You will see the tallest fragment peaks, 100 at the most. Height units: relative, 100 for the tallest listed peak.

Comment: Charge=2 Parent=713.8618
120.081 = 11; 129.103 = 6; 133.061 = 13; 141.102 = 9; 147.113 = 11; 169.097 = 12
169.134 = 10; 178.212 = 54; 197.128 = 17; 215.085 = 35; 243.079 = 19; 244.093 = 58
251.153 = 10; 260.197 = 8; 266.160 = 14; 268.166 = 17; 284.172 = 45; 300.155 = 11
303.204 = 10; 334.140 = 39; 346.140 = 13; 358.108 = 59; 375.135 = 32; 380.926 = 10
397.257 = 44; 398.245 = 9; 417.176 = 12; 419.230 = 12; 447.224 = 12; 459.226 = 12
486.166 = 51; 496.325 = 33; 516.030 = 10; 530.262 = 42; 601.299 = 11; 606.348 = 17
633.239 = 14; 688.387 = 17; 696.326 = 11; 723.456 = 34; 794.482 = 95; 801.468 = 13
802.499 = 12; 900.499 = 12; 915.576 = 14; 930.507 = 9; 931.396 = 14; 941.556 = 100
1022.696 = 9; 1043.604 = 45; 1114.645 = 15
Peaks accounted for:
| m/z | ion |
|---|---|
| 941.56 | y8+ |
| 794.48 | y7+ |
| 358.11 | b3+ |
| 244.09 | internal DQ |
| 486.17 | b4+ |
| 284.17 | y2+ |
| 397.26 | y3+ |
| 215.09 | a2+ |
| 723.46 | y6+ |
| 496.33 | y4+ |
| 243.08 | b2+ |
| 931.40 | b8+ |
| 266.16 | y2-H2O+ |
| 633.24 | b5+ |
| 120.08 | F immonium |
| 147.11 | y1+ |
| 251.15 | internal LH |
| 129.10 | y1-H2O+ |
Best hit: C[Pyro-carbamidomethyl]VDQFANLVLHK - leaning

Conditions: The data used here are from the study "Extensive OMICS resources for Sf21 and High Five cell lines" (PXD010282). Organisms in this study: Spodoptera frugiperda and Trichoplusia ni. Experimental condition: strain: High Five; material: cells; extract: tryptic peptides, high pH reversed-phase prefractionated; method: MaxQuant Andromeda peak list, HCD FTMS. Digest: trypsin. These are deconvoluted peaks, so an ion of higher charge, the precursor included, can appear at its 1+ m/z.